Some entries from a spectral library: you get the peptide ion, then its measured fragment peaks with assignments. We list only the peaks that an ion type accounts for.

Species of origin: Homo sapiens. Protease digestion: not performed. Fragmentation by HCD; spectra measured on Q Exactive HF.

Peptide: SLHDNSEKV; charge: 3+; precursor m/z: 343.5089
72.082 86 Imm-V
84.046 19 Imm-E-H2O
84.082 100 Imm-K-NH3
86.098 77 Imm-L/I
87.057 16 Imm-N
88.041 13 Imm-D
102.056 20 Imm-E
110.073 58 Imm-H
118.088 23 y1
173.130 68 a2
201.125 12 b2
246.183 37 y2
338.185 12 b3
357.217 20 y3-H2O
375.227 9 y3
406.188 12 y7-NH3 2+
414.699 20 y7 2+
435.202 11 b4-H2O
453.213 11 b4
462.261 10 y4
462.730 9 y8-NH3 2+
471.243 9 y8 2+
Posterior probability: 99%

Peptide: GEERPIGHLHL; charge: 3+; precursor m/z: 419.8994
102.056 22 Imm-E
110.073 100 Imm-H
132.103 19 y1
159.078 55 a2
187.073 24 b2
236.613 5 b4 2+
251.152 19 y2-H2O
260.158 9 y4 2+
269.163 49 y2
285.140 10 b5 2+
288.669 5 y5 2+
308.174 8 int. IGH
382.248 8 y3
438.723 5 b8 2+
471.790 7 y8 2+
472.219 15 b4
527.306 7 y9-H2O 2+
536.312 21 y9 2+
576.330 11 y5
739.378 5 b7
989.526 6 b9
Posterior probability: 99%

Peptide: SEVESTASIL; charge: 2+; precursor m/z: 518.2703
72.082 9 Imm-V
74.061 2 Imm-T
84.046 2 Imm-E-H2O
86.098 100 Imm-L/I
102.056 2 Imm-E
132.103 33 y1
173.094 1 int. TA
173.130 5 int. SI-CO
189.089 8 a2
199.073 1 b2-H2O
201.125 4 int. SI
217.084 14 b2
229.120 4 int. EV
245.188 6 y2
298.142 1 b3-H2O
316.153 6 b3
427.185 1 b4-H2O
445.196 5 b4
514.221 1 b5-H2O
532.228 1 b5
615.267 1 b6-H2O
686.305 2 b7-H2O
773.343 1 b8-H2O
Posterior probability: 99%

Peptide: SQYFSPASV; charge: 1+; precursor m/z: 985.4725
70.066 19 Imm-P
72.082 6 Imm-V
84.046 4 Imm-Q-NH3
101.072 7 Imm-Q
120.082 10 Imm-F
136.077 13 Imm-Y
141.103 12 int. PA-CO
157.098 3 int. SP-CO
159.078 5 int. AS
169.099 47 int. PA
185.094 10 int. SP
187.109 6 y2-H2O
205.120 17 y2
216.100 81 b2
235.110 8 int. FS
238.121 9 int. SPA-H2O
256.131 37 int. SPA
258.147 3 y3-H2O
276.158 7 y3
283.147 10 int. YF-CO
292.131 3 int. QY
311.142 14 int. YF
343.164 13 int. SPAS
355.201 15 y4-H2O
373.211 100 y4
379.164 44 b3
398.174 16 int. YFS
403.201 4 int. FSPA
442.234 6 y5-H2O
460.244 27 y5
498.239 5 a4
526.235 6 b4
589.303 3 y6-H2O
595.255 5 b5-H2O
613.265 7 b5
Posterior probability: 99%

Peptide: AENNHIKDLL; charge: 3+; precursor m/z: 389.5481
84.046 10 Imm-E-H2O
84.082 14 Imm-K-NH3
86.098 100 Imm-L/I
87.057 4 Imm-N
102.056 33 Imm-E
110.073 15 Imm-H
132.103 39 y1
173.094 40 a2
201.089 16 b2
245.188 6 y2
366.155 4 int. NNH
369.732 5 y6 2+
475.264 4 y8-NH3 2+
483.778 7 y8 2+
488.312 8 y4
539.292 7 y9-H2O 2+
601.397 3 y5
Posterior probability: 99%